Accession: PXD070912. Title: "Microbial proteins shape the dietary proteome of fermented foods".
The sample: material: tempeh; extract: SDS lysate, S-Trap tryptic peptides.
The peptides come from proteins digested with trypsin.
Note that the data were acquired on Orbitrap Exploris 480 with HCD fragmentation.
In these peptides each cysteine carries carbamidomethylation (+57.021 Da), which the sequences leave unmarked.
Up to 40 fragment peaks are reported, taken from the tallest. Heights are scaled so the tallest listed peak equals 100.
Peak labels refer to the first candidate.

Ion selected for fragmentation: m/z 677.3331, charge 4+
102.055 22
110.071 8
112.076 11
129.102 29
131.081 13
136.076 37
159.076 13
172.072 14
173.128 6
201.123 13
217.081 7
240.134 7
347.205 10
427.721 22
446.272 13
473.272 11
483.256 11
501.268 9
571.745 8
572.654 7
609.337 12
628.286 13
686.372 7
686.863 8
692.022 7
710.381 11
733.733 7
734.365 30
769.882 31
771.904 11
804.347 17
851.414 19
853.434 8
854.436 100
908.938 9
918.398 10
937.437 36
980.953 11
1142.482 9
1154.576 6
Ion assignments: {"imm(E)": 102.06, "imm(H)": 110.07, "imm(Y)": 136.08, "b2": 172.07, "y3": 347.21, "y4": 446.27, "y5": 609.34, "y13++": 686.37, "y6": 710.38, "y15++": 771.90, "y16++": 853.43}
Leading candidate: GNVEKQTDEYGNPVHAASVTYVATR, probability 90%
Molecular formula: C116H180N34O41
Calculated monoisotopic mass: 2705.3045 Da
Precursor mass error: -0.5 ppm
Explained intensity: 24%
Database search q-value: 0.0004
Precursor neutral mass: 2705.303 Da
Specificity: one end was not made by the enzyme